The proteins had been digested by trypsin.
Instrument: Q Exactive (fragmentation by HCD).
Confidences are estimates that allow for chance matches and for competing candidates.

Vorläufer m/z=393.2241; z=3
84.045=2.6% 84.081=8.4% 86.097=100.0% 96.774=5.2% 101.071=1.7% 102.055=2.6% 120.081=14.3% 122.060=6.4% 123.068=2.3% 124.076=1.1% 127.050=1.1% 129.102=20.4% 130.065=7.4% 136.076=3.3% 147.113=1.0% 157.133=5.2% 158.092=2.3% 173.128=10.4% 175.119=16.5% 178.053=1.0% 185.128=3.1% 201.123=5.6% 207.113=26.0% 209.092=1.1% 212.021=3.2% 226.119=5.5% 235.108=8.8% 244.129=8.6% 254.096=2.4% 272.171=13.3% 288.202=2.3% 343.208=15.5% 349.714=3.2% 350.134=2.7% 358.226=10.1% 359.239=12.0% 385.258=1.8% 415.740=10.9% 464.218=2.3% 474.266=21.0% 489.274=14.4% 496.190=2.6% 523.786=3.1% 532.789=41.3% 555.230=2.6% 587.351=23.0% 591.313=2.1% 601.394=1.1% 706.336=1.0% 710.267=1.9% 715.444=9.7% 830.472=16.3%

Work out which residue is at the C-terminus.
It is arginine (R).

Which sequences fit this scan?
ISFDKIDAIR, confident, 99%

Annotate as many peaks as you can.
175.119	y1+
288.202	y2+
359.239	y3+
474.266	y4+
587.351	y5+
715.444	y6+
358.226	y6++
830.472	y7+
415.740	y7++
489.274	y8++
532.789	y9++
201.123	b2+
591.313	b5+
158.092	y1-NH3+
349.714	y6-NH3++
523.786	y9-H2O++
173.128	a2+
157.133	int(AI-CO)
185.128	int(AI)
207.113	int(SF-CO)
235.108	int(SF)
244.129	int(DK)
350.134	int(SFD)
84.081	imm K-NH3
86.097	imm L/I
120.081	imm F

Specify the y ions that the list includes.
y1, y2, y3, y4, y5, y6, y7, y8 and y9.

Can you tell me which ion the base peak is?
Assignment for m/z 86.097: imm L/I, i.e. the immonium ion of leucine or isoleucine.

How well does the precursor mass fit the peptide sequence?
Since the calculated m/z is 393.2240, the error works out to +0.2 ppm.

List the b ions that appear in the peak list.
b2 and b5.